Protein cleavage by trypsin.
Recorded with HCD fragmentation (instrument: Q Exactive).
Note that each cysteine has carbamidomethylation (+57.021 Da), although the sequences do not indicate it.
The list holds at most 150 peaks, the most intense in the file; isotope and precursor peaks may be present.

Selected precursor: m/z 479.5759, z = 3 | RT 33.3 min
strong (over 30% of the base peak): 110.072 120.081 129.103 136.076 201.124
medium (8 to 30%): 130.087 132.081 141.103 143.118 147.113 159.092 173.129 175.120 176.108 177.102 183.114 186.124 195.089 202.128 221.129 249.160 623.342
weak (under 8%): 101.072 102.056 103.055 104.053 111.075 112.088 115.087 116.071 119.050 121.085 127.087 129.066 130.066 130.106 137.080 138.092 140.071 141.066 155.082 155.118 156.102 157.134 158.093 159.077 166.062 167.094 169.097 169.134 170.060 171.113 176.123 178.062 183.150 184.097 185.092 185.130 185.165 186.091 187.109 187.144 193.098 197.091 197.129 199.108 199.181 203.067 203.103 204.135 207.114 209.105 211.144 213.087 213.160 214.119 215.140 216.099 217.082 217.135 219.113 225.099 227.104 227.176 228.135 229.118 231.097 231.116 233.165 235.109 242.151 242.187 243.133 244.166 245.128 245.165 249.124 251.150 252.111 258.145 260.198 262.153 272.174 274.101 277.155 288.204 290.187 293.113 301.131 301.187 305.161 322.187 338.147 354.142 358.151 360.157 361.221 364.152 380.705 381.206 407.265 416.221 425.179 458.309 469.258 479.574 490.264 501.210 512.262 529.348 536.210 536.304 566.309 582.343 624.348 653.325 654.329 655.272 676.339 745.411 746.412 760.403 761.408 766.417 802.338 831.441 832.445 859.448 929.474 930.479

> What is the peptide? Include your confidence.
DLFTEAHSEFLK (99%)

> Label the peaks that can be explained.
147.113 is y_1 +K, 260.198 is y_2 +L, 407.265 is y_3 +F, 204.135 is y_3(2+), 536.304 is y_4 +E, 623.342 is y_5 +S, 760.403 is y_6 +H, 380.705 is y_6(2+), 831.441 is y_7 +A, 416.221 is y_7(2+), 229.118 is b_2 +DL, 129.103 is y_1-H2O, 130.087 is y_1-NH3, 242.187 is y_2-H2O, 201.124 is a_2, 479.574 is precursor(3+), 338.147 is internal EAH, 354.142 is internal HSE, 364.152 is internal SEF, 425.179 is internal EAHS, 501.210 is internal HSEF, 102.056 is Imm-E, 110.072 is Imm-H, 120.081 is Imm-F, 111.075 is Imm-H isotope, 121.085 is Imm-F isotope, 130.106 is y_1-H2O isotope, 202.128 is a_2 isotope, 381.206 is y_6(2+) isotope, 624.348 is y_5 isotope, 761.408 is y_6 isotope, 832.445 is y_7 isotope

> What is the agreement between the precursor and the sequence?
The theoretical value, m/z 479.5734, yields a relative error of +5.2 ppm.

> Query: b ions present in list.
b2.